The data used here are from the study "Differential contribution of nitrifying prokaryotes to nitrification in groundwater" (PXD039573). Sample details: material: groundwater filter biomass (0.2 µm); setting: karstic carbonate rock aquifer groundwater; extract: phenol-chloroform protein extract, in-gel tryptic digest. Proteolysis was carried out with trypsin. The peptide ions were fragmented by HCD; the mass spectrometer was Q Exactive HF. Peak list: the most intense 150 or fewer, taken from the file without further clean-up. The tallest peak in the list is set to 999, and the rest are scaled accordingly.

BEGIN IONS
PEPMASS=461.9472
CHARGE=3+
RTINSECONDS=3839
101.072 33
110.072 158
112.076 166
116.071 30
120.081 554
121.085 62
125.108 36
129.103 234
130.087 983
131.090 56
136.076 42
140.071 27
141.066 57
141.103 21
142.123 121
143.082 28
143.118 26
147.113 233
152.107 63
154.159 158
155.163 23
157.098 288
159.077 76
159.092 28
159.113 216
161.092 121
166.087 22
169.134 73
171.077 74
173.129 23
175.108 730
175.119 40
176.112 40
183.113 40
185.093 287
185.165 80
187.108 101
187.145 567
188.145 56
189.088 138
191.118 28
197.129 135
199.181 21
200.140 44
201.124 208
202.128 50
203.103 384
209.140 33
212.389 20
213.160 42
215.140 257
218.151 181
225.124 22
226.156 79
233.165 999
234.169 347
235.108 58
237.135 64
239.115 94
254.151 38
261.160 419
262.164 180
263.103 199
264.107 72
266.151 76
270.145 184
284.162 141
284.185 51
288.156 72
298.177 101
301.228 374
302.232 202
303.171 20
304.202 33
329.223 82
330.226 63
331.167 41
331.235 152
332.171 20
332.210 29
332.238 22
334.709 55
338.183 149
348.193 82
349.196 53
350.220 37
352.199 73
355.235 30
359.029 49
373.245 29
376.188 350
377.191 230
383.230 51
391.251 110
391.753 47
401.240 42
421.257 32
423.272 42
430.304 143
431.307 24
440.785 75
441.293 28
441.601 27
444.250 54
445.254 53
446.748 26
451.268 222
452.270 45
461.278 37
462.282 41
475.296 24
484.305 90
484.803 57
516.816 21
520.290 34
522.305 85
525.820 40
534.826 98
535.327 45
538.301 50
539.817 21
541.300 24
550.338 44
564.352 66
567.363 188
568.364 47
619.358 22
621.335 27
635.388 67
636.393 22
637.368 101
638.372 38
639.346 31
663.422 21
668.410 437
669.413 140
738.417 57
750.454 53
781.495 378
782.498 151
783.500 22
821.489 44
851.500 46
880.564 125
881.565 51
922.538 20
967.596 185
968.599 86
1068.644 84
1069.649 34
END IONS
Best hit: TTLTSVITHVLAK (99%)
Modifications: none
Calculated monoisotopic mass: 1382.8133 Da
Share of listed intensity explained: 44%
Backbone bonds with an ion: 11 of 12
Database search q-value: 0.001
Precursor neutral mass: 1382.820 Da
Fragment ions: imm(H) 110.072 | y1-H2O 129.103 | y1-NH3 130.087 | y1-NH3 M+1 131.090 | y1 147.113 | a2 175.108 | a2 M+1 176.112 | b2-H2O 185.093 | y2-H2O 200.140 | y2-NH3 201.124 | y2-NH3 M+1 202.128 | b2 203.103 | y2 218.151 | internal TSV-H2O 270.145 | y5++ 284.185 | internal TSV 288.156 | b3-H2O 298.177 | y3 331.235 | y3 M+1 332.238 | y6++ 334.709 | internal THV 338.183 | internal HVL 350.220 | internal ITH 352.199 | y7++ 391.251 | y7++ M+1 391.753 | internal LTSV 401.240 | internal HVLA 421.257 | y4 430.304 | y4 M+1 431.307 | y8++ 440.785 | internal VITH 451.268 | internal VITH M+1 452.270 | y9-H2O++ 475.296 | y9++ 484.305 | y9++ M+1 484.803 | y10-H2O++ 525.820 | y10++ 534.826 | y10++ M+1 535.327 | y5-NH3 550.338 | y5 567.363 | y5 M+1 568.364 | b12++ 619.358 | y6 668.410 | y6 M+1 669.413 | y7 781.495 | y7 M+1 782.498 | y7 M+2 783.500 | y8 880.564 | y8 M+1 881.565 | y9 967.596 | y9 M+1 968.599 | y10 1068.644 | y10 M+1 1069.649